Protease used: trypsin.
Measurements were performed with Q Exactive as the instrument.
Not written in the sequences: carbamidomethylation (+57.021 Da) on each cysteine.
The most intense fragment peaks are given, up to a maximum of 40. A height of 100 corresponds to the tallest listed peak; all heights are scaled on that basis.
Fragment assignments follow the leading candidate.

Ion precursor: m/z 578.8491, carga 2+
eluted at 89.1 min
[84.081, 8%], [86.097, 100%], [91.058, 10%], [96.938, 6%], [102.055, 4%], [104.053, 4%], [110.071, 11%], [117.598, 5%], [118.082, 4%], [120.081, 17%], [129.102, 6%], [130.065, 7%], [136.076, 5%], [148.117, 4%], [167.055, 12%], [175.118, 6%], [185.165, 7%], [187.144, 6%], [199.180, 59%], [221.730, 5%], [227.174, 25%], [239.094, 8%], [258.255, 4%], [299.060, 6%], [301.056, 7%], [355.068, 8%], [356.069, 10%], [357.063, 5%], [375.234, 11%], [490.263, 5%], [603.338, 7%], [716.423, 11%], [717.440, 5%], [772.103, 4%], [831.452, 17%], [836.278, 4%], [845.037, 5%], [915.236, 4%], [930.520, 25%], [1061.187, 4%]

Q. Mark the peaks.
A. {"immonium L/I": 86.097, "y1": 175.118, "a2": 199.180, "b2": 227.174, "y3": 375.234, "y4": 490.263, "y5": 603.338, "y6": 716.423, "y7": 831.452, "y8": 930.520}

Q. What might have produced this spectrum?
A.
1. LIVDLLDLSR 99%

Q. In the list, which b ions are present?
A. b2.

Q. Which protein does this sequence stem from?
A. histidine kinase (NITMOv2_1865, A0A0K2GBF4), residues 602 to 611.

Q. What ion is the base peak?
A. Peak at m/z 86.097, assigned immonium L/I: the immonium ion of leucine or isoleucine.

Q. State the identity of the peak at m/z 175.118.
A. The signal at m/z 175.118 is annotated y1: the last residue (R), charge 1+.